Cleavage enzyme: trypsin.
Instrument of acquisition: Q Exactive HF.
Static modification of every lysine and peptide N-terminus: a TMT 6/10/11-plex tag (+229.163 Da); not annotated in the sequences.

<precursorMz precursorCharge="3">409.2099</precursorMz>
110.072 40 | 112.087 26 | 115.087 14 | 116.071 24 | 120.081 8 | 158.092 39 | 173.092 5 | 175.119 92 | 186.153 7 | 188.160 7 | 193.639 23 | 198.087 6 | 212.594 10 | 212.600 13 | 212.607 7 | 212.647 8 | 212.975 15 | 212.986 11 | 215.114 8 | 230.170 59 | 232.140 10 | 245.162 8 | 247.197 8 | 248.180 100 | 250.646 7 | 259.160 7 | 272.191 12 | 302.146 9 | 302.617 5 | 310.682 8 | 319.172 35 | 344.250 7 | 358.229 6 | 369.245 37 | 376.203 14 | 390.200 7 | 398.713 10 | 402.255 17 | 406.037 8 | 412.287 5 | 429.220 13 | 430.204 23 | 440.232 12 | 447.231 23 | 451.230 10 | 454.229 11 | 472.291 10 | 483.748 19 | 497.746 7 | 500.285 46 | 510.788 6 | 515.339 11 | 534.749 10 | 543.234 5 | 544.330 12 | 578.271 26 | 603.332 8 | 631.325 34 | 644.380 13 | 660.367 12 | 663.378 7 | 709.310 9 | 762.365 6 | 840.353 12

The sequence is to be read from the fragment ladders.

The precursor ion (m/z 409.2099, charge 3+) has a neutral mass of 1224.608 Da.

y series, read from the C-terminus, beginning at water plus a proton (19.018):
y1 175.119: +156.101 = R
y2 232.140: +57.021 = G
y3 319.172: +87.032 = S
y4 447.231: +128.059 = Q
y5 578.271: +131.040 = M
y6 709.310: +131.039 = M
y7 840.353: +131.043 = M
The whole peptide (MH+) lies 385.26 above the last y ion, matching R with the terminal +229.16

The spectrum is assigned to RMMMQSGR, calculated mass 1224.609 Da.

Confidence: near certain, 99%
Identified fragments: 175.119 is y1, 230.170 is cleaved tag, 500.285 is b2-NH3, 158.092 is y1-NH3, 319.172 is y3, 631.325 is b3-NH3, 578.271 is y5, 112.087 is R-NH3 immonium, 193.639 is b1++, 430.204 is y4-NH3, 447.231 is y4, 429.220 is y4-H2O, 840.353 is y7, 454.229 is b5++, 232.140 is y2, 709.310 is y6, 302.146 is y3-NH3, 215.114 is y2-NH3, 497.746 is b6++, 259.160 is b2++, 390.200 is b4++, 250.646 is b2-NH3++, 762.365 is b4-NH3